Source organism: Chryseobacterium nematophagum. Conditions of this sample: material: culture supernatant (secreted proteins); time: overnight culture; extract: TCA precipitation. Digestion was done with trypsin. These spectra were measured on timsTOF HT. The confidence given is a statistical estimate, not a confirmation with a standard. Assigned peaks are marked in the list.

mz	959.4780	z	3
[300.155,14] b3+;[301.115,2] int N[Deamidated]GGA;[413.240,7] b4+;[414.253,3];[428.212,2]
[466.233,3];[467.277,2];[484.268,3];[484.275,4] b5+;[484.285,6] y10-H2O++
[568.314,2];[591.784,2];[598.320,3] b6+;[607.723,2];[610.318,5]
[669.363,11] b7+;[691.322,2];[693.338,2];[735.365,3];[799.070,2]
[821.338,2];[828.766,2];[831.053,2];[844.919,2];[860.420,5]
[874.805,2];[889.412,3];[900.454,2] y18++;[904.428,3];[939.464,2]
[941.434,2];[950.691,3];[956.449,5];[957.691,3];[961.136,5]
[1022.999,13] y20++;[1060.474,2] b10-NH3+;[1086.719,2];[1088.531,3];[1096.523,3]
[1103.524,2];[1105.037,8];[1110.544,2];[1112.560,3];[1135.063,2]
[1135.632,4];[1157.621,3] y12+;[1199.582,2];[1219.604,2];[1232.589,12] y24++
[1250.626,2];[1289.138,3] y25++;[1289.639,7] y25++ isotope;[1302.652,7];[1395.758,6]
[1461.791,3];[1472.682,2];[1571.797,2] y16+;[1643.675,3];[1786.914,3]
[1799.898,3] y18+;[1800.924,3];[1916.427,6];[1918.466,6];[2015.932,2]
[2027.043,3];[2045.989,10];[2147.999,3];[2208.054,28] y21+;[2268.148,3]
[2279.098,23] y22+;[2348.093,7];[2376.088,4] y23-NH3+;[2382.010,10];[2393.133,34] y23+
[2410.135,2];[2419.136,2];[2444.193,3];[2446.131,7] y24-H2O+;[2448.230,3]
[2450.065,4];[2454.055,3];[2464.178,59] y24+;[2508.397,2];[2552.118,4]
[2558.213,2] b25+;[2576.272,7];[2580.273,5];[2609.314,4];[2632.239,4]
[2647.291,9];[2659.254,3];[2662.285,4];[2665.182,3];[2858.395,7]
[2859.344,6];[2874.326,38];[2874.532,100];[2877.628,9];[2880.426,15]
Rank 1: DLALANAYNMIDEDGIN[Deamidated]GGAPAKLEATK [moderate, 70%]